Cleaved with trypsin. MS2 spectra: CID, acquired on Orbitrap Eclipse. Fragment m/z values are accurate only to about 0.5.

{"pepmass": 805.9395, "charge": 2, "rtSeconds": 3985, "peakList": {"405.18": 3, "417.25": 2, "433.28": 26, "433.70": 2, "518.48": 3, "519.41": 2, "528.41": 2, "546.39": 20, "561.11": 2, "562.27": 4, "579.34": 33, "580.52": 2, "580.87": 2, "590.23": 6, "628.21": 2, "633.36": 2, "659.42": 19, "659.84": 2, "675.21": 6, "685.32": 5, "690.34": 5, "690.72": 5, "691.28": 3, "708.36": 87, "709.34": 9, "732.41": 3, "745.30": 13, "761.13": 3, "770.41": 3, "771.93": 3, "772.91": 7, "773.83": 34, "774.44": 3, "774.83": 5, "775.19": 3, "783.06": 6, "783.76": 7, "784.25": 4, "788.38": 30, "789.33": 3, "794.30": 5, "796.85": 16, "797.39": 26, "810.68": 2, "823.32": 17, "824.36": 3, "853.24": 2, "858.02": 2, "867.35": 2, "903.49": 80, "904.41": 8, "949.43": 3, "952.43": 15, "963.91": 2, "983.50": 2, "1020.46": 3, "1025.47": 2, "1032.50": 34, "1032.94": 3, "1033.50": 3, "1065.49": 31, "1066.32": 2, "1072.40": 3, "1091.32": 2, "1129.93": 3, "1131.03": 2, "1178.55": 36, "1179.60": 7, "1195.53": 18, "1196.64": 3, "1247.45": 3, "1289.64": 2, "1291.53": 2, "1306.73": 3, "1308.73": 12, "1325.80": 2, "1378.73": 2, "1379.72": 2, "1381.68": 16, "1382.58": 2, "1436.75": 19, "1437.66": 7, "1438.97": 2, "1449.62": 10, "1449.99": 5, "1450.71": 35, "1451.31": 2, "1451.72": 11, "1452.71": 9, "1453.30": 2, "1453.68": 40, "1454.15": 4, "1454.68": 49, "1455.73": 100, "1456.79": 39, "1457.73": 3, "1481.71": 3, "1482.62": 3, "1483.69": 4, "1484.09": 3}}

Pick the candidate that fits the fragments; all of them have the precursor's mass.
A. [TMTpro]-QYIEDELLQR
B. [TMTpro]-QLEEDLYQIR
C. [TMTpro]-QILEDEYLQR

C, peptide [TMTpro]-QILEDEYLQR.

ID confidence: 99%
Assigned peaks: 708.36 [y5] | 903.49 [b5] | 1178.55 [y9] | 1032.50 [b6] | 579.34 [y4] | 1065.49 [y8] | 788.38 [b4] | 433.28 [b1] | 546.39 [b2] | 1436.75 [b9] | 659.42 [b3] | 1195.53 [b7] | 823.32 [y6] | 796.85 [precursor-18^2+] | 952.43 [y7] | 1308.73 [b8] | 709.34 [y5 M+1] | 904.41 [b5 M+1] | 1179.60 [y9 M+1] | 1437.66 [b9 M+1] | 690.34 [y5-18] | 562.27 [y4-17] | 789.33 [b4 M+1] | 770.41 [b4-18] | 824.36 [y6 M+1] | 1196.64 [b7 M+1] | 405.18 [a1] | 1066.32 [y8 M+1] | 528.41 [b2-18] | 580.52 [y4 M+1]